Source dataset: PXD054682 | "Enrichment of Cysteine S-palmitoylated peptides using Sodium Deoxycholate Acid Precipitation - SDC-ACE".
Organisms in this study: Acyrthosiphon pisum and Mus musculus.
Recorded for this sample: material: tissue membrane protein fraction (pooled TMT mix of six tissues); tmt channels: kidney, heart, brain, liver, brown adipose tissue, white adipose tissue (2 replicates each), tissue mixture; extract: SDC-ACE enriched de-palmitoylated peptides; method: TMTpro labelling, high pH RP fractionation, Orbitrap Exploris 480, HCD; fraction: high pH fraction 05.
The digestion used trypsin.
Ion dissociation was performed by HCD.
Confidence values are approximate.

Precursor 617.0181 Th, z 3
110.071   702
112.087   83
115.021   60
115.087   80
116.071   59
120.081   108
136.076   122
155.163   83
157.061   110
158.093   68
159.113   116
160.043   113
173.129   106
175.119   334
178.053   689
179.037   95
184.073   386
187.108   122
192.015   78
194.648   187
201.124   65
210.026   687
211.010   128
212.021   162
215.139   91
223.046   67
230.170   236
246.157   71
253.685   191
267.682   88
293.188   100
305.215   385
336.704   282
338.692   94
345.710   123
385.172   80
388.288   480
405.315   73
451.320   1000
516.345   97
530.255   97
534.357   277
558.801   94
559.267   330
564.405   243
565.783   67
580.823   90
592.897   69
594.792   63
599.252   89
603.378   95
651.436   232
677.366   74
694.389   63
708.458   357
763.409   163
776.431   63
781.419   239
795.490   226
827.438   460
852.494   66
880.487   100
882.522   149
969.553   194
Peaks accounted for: b(2)^2 = 267.682; intact tag = 305.215; b(3)-H2O^2 = 338.692; a(1) = 405.315; y(1) = 451.320; b(2)-H2O = 516.345; b(2) = 534.357; y(2) = 564.405; y(3) = 651.436; b(3)-NH3 = 677.366; b(3) = 694.389; y(4) = 708.458; b(4)-H2O = 763.409; b(4) = 781.419; y(5) = 795.490; a(5) = 852.494; b(5) = 880.487; y(6) = 882.522; y(7) = 969.553
Best match: K(tmtpro)TC(cam)SVSSSGSIK(tmtpro)
Match probability: 70%
Lower-ranked matches: (tmtpro)-KTC(cam)SVSSSGSIK(tmtpro) (30%)
The fragments leave the site open.
From protein: Protein phosphatase 1 regulatory subunit 29 (Elfn2, Q68FM6) | Location: 630-641 | Neutral mass: 1848.032 Da